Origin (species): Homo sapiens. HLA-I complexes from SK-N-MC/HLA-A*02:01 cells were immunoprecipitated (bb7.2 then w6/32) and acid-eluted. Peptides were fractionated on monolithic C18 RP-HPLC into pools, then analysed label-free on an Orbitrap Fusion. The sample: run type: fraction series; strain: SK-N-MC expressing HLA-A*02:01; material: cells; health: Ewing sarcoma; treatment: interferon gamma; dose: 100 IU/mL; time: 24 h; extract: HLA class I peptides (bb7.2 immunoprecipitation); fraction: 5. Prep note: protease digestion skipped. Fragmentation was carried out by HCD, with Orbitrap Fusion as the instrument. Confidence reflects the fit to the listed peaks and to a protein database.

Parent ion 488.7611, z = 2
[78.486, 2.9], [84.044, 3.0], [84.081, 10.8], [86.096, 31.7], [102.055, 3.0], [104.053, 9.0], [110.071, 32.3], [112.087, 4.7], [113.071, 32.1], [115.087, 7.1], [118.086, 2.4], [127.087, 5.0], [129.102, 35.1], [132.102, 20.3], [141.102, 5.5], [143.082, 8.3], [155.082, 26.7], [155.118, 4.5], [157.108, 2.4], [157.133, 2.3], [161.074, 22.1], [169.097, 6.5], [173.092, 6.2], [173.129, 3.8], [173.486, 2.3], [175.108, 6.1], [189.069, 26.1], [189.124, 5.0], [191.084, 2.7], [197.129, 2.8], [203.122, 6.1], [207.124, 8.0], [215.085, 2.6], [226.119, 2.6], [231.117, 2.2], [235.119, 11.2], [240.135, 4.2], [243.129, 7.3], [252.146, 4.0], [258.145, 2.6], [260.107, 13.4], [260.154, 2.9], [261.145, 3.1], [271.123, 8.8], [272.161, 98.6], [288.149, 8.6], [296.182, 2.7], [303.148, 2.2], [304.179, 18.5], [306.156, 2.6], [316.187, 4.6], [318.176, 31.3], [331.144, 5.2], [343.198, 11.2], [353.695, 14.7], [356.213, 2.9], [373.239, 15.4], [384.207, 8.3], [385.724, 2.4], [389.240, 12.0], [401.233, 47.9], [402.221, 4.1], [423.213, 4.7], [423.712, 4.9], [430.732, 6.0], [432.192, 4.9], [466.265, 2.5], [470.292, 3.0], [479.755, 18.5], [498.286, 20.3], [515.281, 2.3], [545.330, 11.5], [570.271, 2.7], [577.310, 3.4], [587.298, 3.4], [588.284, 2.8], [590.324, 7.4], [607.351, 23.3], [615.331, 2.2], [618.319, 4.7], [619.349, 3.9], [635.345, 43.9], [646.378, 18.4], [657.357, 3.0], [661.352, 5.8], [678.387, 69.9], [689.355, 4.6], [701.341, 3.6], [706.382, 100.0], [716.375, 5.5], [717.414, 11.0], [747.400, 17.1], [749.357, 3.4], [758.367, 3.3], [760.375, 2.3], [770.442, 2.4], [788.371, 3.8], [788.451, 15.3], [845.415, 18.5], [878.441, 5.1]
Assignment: GMAATGVKEL
Confidence in the match: 0.99
PTMs: none
Chemical formula: C41H73N11O14S
Calculated mass: 975.5059 Da
Error: +1.8 ppm
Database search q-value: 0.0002
Protein match: Intermembrane lipid transfer protein VPS13A (VPS13A, Q96RL7)
Protein positions: 1191-1200
Species: Homo sapiens
Peak labels: 86.096 -> imm. L/I, 189.069 -> b2, 161.074 -> a2, 132.102 -> y1, 479.755 -> precursor-H2O²⁺, 845.415 -> b9, 646.378 -> y6, 788.451 -> y8, 260.107 -> b3, 389.240 -> y3, 545.330 -> y5, 717.414 -> y7, 84.081 -> imm. K-NH3, 104.053 -> imm. M, 716.375 -> b8, 331.144 -> b4, 423.712 -> b9²⁺+i, 432.192 -> b5, 423.213 -> b9²⁺, 240.135 -> TGV-H2O internal, 261.145 -> y2, 102.055 -> imm. E, 84.044 -> imm. E-H2O, 588.284 -> b7, 570.271 -> b7-H2O, 258.145 -> TGV internal, 385.724 -> y8-H2O²⁺, 770.442 -> y8-H2O, 303.148 -> a4
Further peaks fit a co-eluting peptide: RMLPHAPGV [z=2] - 118.086 -> y1, 175.108 -> y2, 272.161 -> y3, 288.149 -> b2, 343.198 -> y4, 401.233 -> b3, 498.286 -> b4, 577.310 -> y6, 635.345 -> b5, 706.382 -> b6